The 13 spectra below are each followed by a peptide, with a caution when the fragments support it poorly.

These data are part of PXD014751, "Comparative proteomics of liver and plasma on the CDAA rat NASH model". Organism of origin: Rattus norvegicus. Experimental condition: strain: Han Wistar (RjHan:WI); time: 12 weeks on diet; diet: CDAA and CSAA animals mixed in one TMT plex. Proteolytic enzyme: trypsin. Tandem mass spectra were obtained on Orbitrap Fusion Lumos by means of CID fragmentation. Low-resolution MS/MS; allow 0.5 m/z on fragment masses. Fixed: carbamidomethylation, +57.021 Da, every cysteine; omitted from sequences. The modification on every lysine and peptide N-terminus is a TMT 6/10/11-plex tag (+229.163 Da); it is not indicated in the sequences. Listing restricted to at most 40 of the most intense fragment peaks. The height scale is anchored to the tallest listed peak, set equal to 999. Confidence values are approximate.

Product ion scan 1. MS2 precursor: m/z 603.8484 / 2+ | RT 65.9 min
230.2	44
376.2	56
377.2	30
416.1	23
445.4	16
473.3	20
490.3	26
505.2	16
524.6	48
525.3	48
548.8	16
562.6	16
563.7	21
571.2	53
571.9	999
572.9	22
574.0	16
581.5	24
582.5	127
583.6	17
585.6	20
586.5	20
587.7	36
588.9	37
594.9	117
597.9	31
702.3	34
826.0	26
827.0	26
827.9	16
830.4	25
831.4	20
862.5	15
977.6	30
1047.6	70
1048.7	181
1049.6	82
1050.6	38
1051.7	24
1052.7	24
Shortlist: no reliable match

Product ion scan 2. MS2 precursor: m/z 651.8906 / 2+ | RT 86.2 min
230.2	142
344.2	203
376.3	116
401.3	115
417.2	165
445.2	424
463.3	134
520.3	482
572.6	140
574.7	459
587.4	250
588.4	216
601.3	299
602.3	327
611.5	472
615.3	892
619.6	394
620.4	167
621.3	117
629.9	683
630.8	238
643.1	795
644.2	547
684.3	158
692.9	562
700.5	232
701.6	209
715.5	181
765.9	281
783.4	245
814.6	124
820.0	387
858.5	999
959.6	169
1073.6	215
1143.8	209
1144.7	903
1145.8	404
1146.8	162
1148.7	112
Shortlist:
1. NTPAAVGSK: 0.90
PTMs: only the fixed ones; Calculated monoisotopic mass: 1301.7709 Da; Precursor mass error: -3.3 ppm; Residues the ladder does not order: P3-A5
Interpreted peaks:
b1+ 344.2
y1+ 376.3
a2+ 417.2
b2+ 445.2
y2+ 463.3
y3+ 520.3
y4-H2O+ 601.3
y4-NH3+ 602.3
precursor-H2O++ 643.1
b5+ 684.3
b6+ 783.4
y7+ 858.5
y8+ 959.6

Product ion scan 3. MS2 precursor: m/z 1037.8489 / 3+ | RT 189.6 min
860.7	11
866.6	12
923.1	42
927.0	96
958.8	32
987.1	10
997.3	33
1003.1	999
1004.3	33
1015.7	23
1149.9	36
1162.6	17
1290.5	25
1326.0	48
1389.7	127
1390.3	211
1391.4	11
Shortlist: no confident match

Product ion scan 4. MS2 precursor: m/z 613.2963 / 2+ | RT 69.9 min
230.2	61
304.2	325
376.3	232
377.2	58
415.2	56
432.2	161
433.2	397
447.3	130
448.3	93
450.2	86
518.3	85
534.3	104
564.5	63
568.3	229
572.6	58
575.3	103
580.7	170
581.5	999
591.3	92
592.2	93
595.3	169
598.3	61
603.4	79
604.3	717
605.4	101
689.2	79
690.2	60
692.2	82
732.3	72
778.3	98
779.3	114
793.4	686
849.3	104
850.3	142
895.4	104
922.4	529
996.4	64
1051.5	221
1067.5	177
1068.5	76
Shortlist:
1. TYSPDEER: 0.90
PTMs: only the fixed ones; Calculated monoisotopic mass: 1224.5825 Da; Precursor mass error: -3.7 ppm; Residues the ladder does not order: P4-D5
Interpreted peaks:
y2+ 304.2
y3-H2O+ 415.2
y3+ 433.2
b3+ 581.5
precursor-H2O++ 604.3
y6+ 732.3
b5+ 793.4
y7+ 895.4
b6+ 922.4
b7+ 1051.5

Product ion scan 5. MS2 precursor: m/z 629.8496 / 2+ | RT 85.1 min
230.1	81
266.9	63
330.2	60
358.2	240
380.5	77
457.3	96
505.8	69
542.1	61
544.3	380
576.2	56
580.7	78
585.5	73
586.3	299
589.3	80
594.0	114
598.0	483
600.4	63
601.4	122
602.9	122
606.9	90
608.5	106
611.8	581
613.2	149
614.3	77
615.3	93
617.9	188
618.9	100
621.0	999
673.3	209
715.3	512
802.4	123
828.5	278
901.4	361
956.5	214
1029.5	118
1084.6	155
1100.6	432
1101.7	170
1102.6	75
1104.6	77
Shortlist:
1. QVEELQQR: 0.98
PTMs: only the fixed ones; Calculated monoisotopic mass: 1257.6880 Da; Precursor mass error: -2.7 ppm; Residues the ladder does not order: none
Interpreted peaks:
a1+ 330.2
b1+ 358.2
b2+ 457.3
y4+ 544.3
b3+ 586.3
precursor-H2O++ 621.0
y5+ 673.3
b4+ 715.3
y6+ 802.4
b5+ 828.5
y7+ 901.4
b6+ 956.5
b7+ 1084.6

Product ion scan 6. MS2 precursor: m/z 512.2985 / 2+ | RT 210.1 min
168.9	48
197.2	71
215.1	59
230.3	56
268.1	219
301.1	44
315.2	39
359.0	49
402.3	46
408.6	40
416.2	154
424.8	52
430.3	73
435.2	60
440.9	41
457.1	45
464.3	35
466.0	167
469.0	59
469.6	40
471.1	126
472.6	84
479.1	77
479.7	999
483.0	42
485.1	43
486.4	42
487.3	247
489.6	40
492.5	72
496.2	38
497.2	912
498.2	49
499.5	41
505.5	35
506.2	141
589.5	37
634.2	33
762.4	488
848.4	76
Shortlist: no peptide assigned

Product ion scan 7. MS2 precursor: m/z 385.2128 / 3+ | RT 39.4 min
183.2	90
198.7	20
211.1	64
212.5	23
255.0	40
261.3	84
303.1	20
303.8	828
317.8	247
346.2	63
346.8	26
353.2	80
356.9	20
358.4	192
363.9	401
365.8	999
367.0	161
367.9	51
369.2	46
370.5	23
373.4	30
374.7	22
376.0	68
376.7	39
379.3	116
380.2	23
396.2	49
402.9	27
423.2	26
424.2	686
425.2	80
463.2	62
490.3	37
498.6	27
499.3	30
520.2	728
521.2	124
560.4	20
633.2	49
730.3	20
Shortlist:
1. HLGPGGGSSR: 0.55
Interpreted peaks:
b4++ 317.8
b5++ 346.2
b6-H2O++ 365.8
b6++ 374.7
precursor-H2O+++ 379.3
y5+ 463.2
b9++ 490.3
y6+ 520.2
y6+ M+1 521.2
b6-H2O+ 730.3

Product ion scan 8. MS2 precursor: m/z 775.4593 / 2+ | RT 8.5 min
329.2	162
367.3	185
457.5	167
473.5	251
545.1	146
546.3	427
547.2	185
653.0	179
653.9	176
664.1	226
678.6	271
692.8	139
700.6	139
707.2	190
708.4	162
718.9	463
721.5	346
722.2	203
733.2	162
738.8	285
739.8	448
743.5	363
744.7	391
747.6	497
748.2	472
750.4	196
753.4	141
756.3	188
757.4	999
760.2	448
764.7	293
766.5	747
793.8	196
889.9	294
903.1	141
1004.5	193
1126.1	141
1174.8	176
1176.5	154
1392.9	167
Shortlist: not identified

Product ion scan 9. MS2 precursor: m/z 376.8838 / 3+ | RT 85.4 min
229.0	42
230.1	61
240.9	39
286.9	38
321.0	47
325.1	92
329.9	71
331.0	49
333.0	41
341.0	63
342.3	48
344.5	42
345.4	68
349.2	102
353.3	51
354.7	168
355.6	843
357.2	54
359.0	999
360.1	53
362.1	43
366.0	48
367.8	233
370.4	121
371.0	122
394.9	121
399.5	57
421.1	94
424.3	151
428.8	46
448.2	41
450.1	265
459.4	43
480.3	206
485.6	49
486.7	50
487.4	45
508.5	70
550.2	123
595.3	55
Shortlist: unidentified

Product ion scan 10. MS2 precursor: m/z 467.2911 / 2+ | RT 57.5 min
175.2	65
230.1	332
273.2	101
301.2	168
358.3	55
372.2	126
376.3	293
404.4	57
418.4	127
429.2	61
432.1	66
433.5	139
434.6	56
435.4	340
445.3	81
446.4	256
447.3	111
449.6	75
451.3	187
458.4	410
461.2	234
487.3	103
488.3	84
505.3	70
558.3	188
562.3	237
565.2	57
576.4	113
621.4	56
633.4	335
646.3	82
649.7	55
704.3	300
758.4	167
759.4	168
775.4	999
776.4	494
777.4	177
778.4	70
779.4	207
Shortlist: no peptide assigned

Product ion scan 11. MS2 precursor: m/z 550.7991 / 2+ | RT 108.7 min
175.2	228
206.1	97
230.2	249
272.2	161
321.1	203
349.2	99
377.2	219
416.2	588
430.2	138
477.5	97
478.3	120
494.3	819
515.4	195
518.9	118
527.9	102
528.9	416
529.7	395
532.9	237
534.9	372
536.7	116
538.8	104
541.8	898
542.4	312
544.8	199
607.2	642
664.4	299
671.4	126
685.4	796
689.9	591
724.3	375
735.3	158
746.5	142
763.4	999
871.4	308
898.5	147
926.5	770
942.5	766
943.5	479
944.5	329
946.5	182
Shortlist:
1. FTEGVYR: 0.80
Interpreted peaks:
y1+ 175.2
y2-NH3+ 321.1
a1+ 349.2
b1+ 377.2
b2+ 478.3
y4+ 494.3
precursor-H2O++ 541.8
b3+ 607.2
b4+ 664.4
y6+ 724.3
b5+ 763.4
b6+ 926.5

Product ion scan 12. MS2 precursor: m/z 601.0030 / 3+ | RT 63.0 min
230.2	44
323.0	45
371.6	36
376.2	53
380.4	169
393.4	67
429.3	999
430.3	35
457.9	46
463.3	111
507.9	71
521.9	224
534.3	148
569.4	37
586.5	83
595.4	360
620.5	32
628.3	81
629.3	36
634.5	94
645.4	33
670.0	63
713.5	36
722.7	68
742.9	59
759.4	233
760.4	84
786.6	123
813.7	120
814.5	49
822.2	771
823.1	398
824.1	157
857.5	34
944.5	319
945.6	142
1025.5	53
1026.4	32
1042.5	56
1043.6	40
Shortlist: unidentified

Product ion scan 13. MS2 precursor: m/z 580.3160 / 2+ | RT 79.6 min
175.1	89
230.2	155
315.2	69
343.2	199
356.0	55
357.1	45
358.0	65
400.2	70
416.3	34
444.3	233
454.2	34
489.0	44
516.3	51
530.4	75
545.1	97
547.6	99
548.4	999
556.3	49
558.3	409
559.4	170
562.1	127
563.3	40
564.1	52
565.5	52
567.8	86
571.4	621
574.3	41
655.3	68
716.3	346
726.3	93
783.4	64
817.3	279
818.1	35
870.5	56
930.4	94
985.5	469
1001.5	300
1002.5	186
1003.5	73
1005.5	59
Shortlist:
1. LTPNAGSDR: 0.95
PTMs: only the fixed ones; Calculated monoisotopic mass: 1158.6196 Da; Precursor mass error: -1.8 ppm; Residues the ladder does not order: P3-N4
Interpreted peaks:
y1+ 175.1
a1+ 315.2
b1+ 343.2
y8-H2O++ 400.2
a2+ 416.3
b2+ 444.3
precursor-H2O++ 571.4
b4+ 655.3
y7+ 716.3
b5+ 726.3
b6+ 783.4
y8+ 817.3
y8+ M+1 818.1
b7+ 870.5
b8+ 985.5